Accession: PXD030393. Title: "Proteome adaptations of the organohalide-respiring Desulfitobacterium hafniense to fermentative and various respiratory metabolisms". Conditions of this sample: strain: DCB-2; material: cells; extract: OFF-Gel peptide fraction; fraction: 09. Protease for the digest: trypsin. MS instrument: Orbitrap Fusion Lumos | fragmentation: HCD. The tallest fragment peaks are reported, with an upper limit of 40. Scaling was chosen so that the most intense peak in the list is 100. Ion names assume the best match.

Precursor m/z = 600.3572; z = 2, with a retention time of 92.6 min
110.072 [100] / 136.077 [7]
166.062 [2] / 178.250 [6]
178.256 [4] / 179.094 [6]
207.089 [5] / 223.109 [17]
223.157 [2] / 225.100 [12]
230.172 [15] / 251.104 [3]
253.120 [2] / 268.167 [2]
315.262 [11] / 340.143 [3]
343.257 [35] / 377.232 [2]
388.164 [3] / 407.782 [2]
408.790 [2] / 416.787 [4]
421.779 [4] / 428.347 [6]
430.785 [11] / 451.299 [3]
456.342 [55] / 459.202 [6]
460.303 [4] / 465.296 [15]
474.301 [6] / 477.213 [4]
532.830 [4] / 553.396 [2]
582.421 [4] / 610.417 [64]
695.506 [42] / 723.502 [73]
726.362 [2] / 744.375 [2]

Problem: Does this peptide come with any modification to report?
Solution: Yes (a TMT 6/10/11-plex tag on the N-terminus).

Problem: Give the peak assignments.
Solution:
253.120,y2 +YA
477.213,y4 +HS
744.375,y7 +PGL
343.257,b1 +(tmt)-L
456.342,b2 +L
553.396,b3 +P
610.417,b4 +G
723.502,b5 +L
430.785,b6++ +H
474.301,b7++ +S
459.202,y4-H2O
726.362,y7-H2O
421.779,b6-H2O++
465.296,b7-H2O++
315.262,a1
428.347,a2
582.421,a4
695.506,a5
207.089,internal HS-H2O
223.109,internal SY-CO
225.100,internal HS
251.104,internal SY
268.167,internal LPG
388.164,internal HSY
110.072,H immonium
136.077,Y immonium
230.172,whole tag

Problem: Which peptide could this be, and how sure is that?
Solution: (tmt)-LLPGLHSYA [99%]

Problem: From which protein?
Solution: Cytochrome c-type biogenesis protein CcsB (Dhaf_3357, B8G2M5), residues 276 to 284.

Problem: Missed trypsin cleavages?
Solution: Count: 0.

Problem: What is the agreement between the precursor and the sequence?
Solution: A theoretical m/z of 600.3529 puts the error at +7.1 ppm.

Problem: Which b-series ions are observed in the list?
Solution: b1, b2, b3, b4, b5, b6 and b7.